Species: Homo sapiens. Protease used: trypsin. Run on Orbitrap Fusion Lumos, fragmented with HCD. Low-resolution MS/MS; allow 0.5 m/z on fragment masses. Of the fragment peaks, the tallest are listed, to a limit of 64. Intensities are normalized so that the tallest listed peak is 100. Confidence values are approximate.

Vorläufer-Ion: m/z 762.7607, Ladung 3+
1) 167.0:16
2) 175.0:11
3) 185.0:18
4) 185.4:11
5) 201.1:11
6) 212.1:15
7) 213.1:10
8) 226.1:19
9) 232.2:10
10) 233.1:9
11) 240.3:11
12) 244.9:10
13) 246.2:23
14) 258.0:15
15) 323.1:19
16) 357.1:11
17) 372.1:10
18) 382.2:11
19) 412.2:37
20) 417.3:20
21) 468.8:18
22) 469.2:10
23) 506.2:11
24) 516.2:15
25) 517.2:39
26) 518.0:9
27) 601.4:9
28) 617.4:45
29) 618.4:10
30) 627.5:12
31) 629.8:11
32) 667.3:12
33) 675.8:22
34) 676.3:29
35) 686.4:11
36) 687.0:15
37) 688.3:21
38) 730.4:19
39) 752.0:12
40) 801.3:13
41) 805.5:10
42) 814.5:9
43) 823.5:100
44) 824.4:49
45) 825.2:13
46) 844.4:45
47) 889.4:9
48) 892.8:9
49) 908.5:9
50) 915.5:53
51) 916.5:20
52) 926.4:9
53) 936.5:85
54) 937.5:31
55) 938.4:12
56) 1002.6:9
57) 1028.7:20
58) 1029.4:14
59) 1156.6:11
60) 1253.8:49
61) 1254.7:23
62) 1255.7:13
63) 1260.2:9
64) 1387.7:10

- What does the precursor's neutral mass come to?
  Neutral mass: 2285.260 Da; formula: (m/z − 1.00728) × 3.

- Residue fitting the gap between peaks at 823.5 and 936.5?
  A difference of 113.0 is observed; it matches leucine or isoleucine (L/I), residue mass 113.1.

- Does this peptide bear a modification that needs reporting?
  No reportable modification.

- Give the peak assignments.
  y_1	175.0
y_2	232.2
y_4	417.3
y_5	516.2
y_6	617.4
y_7	730.4
y_8	844.4
y_9	915.5
y_11	1156.6
y_12	1253.8
y_12 2+	627.5
y_13 2+	675.8
b_7	823.5
b_7 2+	412.2
b_8	936.5
b_8 2+	468.8
b_9 2+	517.2
b_11 2+	629.8
b_12 2+	686.4
b_7-H2O	805.5
a_8	908.5
y_6 M+1	618.4
b_7 M+1	824.4
y_9 M+1	916.5
b_8 M+1	937.5
y_12 M+1	1254.7

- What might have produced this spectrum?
  HRLVTTDLPPQLANLTVANGR (confident)

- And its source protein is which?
  Mediator of RNA polymerase II transcription subunit 14 (MED14, O60244), residues 201 to 221.

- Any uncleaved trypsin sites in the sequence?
  Yes, 1; the enzyme did not cut after R2.